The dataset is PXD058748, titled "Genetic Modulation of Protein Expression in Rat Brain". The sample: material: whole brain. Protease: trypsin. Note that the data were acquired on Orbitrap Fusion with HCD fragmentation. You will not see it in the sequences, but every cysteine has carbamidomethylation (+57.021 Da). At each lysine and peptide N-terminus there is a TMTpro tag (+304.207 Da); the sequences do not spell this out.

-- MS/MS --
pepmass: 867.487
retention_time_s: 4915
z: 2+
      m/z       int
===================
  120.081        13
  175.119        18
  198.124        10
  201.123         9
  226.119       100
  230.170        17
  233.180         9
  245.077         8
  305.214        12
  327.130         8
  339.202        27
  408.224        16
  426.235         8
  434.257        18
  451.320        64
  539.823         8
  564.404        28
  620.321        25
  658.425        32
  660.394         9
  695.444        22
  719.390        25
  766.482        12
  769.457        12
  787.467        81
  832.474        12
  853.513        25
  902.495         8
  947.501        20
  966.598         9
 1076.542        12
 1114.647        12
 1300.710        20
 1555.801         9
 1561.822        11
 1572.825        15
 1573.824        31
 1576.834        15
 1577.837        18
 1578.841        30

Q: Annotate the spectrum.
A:
y1: 175.119
y6: 658.425
y7: 787.467
y8: 902.495
y10: 1114.647
y12: 1300.710
b1: 434.257
b3: 620.321
b4: 719.390
b5: 832.474
b6: 947.501
b7: 1076.542
y7-18: 769.457
intact tag: 305.214

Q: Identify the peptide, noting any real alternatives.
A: {"EGEVLDELSLLGR": 0.99}

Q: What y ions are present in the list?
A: y1, y6, y7, y8, y10 and y12.

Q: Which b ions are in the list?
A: b1, b3, b4, b5, b6 and b7.

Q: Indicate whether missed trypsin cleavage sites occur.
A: Zero.

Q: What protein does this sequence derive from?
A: Pecanex-like protein 1 (Pcnx1, E9PSU6), residues 729 to 741.